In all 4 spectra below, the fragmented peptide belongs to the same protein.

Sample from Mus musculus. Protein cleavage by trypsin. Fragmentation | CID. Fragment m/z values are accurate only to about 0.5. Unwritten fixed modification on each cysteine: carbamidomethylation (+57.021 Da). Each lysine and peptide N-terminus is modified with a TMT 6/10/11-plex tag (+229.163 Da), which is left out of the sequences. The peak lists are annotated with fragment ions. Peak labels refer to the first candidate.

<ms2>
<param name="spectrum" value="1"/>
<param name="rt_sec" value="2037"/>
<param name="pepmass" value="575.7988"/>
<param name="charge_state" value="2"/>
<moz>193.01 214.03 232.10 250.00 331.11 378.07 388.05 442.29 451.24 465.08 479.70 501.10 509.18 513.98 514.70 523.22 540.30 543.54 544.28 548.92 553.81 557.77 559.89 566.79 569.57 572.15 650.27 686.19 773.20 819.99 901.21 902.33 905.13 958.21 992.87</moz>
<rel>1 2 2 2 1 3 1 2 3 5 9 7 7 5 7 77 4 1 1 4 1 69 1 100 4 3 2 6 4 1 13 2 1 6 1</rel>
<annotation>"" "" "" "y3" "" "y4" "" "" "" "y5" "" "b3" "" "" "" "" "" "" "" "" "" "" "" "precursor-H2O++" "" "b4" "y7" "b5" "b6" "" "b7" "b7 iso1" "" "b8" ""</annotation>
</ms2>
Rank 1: TGLANSQGSS (prob. 99%)

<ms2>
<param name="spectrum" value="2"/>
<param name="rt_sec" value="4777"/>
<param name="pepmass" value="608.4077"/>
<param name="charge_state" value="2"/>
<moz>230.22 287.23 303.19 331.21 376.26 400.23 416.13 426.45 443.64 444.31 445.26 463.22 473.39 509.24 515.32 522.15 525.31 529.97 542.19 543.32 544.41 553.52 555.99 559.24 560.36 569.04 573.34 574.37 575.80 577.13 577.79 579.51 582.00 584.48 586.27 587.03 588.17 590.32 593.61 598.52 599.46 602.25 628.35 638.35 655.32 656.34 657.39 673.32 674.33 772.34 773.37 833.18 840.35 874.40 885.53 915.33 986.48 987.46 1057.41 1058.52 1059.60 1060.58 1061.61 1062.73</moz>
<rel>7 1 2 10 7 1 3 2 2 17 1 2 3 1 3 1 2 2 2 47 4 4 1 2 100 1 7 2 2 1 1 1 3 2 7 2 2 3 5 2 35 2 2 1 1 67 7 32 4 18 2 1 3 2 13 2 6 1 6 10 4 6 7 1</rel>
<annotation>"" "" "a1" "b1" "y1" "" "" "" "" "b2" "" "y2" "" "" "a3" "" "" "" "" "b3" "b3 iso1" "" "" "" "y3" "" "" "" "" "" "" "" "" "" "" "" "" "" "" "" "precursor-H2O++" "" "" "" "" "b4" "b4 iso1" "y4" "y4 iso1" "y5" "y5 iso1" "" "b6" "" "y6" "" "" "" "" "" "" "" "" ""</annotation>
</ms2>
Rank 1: TLVIPSK (prob. 99%)

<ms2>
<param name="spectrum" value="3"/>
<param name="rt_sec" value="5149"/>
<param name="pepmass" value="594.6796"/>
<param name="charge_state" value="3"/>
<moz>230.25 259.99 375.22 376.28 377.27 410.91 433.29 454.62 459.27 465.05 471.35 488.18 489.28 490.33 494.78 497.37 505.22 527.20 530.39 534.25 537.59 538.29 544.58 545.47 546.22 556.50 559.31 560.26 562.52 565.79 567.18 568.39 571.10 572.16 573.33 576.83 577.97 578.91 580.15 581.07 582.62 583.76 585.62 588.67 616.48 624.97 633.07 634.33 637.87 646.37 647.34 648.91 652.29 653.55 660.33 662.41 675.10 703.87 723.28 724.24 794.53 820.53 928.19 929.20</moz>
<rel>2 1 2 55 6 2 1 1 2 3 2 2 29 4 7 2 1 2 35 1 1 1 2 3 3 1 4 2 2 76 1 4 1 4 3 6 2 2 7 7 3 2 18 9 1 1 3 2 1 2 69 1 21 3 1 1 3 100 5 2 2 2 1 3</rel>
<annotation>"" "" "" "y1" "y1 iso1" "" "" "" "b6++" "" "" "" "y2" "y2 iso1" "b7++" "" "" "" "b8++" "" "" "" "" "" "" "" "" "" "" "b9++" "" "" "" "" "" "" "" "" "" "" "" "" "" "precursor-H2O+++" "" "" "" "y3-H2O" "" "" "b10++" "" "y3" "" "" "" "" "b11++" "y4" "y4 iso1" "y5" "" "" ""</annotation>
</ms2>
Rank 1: MLSVQEAAAYLK (prob. 99%)

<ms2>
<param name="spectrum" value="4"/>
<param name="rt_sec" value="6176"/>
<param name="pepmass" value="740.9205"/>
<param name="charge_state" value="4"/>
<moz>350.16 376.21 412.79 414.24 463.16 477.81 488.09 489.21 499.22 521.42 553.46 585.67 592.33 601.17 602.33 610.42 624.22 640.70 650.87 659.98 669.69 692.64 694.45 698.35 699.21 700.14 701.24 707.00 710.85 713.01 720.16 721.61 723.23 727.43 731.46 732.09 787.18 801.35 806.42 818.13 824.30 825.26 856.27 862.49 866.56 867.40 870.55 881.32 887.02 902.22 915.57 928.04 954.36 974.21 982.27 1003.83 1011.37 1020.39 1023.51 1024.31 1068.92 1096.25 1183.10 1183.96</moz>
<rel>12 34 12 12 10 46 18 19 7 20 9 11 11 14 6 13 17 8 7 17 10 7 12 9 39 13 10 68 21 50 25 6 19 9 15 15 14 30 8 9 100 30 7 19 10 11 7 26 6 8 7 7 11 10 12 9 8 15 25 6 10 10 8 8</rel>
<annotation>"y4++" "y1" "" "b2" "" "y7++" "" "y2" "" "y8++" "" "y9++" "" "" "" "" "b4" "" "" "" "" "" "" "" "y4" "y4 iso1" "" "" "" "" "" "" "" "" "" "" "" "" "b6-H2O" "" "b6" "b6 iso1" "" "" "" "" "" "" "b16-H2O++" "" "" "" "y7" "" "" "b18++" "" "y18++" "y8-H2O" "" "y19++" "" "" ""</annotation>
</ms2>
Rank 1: LAPLLSPPSPDGDSTLESPTGPLLK (prob. 99%)

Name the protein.
Inner nuclear membrane protein Man1 (Lemd3, Q9WU40).

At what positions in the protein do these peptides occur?
LAPLLSPPSPDGDSTLESPTGPLLK (374-398), MLSVQEAAAYLK (564-575), TLVIPSK (767-773), TGLANSQGSS (912-921).

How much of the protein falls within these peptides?
Covered residues: 54/921 (6%).